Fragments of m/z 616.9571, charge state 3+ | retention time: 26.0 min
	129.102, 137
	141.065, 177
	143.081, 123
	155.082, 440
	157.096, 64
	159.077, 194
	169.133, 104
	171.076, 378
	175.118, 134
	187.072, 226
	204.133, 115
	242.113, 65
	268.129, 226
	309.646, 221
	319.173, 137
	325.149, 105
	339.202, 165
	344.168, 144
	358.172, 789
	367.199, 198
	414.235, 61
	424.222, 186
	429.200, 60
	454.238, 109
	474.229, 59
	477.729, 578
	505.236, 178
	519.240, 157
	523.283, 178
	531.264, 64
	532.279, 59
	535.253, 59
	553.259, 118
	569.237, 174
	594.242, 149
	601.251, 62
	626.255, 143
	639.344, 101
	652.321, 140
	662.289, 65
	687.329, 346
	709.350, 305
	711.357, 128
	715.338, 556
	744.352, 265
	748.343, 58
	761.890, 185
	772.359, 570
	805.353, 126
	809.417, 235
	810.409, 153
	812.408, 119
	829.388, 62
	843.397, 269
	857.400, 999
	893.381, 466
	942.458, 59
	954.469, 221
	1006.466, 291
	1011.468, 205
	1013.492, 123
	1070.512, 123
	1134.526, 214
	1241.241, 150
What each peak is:
m/z 175.118: y(1)
m/z 319.173: y(3)
m/z 505.236: y(5)
m/z 309.646: y(6)^2+
m/z 715.338: y(7)
m/z 358.172: y(7)^2+
m/z 772.359: y(8)
m/z 843.397: y(9)
m/z 1013.492: y(11)
m/z 155.082: b(2)
m/z 268.129: b(3)
m/z 325.149: b(4)
m/z 569.237: b(6)
m/z 626.255: b(7)
m/z 893.381: b(10)
m/z 1006.466: b(11)
m/z 1134.526: b(13)
m/z 339.202: internal LAGP
Proposed peptides: {"GPP(ox)GP(ox)MGPP(ox)GLAGPP(ox)GESGR": "very low, 35%", "GPP(ox)GPM(ox)GPP(ox)GLAGPP(ox)GESGR": "very low, 25%"}
The doubt is over which residue is modified.
Precursor neutral mass: 1847.849 Da

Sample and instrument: The material is from Homo sapiens. The sample: material: dermis (de-epithelialized skin); extract: 4 M guanidine hydrochloride (integral ECM fraction). The protease here was trypsin. The spectra were recorded on Q Exactive.